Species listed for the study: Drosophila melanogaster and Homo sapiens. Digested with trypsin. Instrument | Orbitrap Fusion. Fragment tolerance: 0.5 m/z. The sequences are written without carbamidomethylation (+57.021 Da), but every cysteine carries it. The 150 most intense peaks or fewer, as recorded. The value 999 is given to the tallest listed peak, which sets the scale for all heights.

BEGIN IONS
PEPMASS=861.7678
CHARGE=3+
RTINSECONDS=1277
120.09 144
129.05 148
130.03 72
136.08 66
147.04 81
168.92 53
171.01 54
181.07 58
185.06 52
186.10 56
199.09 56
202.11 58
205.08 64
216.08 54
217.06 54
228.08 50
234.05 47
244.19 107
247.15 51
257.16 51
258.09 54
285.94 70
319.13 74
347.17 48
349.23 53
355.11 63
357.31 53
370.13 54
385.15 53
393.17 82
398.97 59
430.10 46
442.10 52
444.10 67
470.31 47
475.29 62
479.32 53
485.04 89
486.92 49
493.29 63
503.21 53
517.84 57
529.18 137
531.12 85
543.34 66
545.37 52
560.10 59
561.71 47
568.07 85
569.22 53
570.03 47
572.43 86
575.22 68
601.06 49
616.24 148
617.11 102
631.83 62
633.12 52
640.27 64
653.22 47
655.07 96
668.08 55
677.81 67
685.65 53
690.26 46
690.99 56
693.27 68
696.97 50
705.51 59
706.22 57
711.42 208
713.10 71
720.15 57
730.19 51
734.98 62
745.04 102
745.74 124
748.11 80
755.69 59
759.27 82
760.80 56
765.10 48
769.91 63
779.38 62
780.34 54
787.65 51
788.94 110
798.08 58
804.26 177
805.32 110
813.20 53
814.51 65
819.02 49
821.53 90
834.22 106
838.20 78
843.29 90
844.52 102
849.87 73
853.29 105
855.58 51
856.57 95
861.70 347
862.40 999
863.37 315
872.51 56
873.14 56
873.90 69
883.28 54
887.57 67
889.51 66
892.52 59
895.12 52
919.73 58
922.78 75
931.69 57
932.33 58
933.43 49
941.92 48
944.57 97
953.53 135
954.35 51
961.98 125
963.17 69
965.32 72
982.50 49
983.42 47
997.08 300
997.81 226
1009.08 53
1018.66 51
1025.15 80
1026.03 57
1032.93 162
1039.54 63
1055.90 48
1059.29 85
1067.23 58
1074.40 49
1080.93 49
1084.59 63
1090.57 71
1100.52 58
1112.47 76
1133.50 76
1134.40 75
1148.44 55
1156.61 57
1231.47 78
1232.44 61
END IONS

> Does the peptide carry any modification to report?
No reportable modification.

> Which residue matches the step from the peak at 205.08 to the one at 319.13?
Observed difference: 114.05. Matching residue: asparagine (N). Residue mass: 114.04.

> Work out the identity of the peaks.
147.04 (y1 +K) | 393.17 (y3 +FV) | 804.26 (y8) | 745.04 (y15^2+) | 953.53 (y19^2+) | 997.08 (y20^2+ +S) | 1032.93 (y21^2+ +A) | 205.08 (b2 +FG) | 319.13 (b3 +N) | 838.20 (b8) | 982.50 (b20^2+) | 129.05 (y1-H2O) | 120.09 (imm(F)) | 805.32 (y8 13C)

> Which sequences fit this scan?
- FGNSNASCGLSGVTPTTKPSAGVFVK, 99%

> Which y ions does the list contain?
y1, y3, y8, y15, y19, y20 and y21.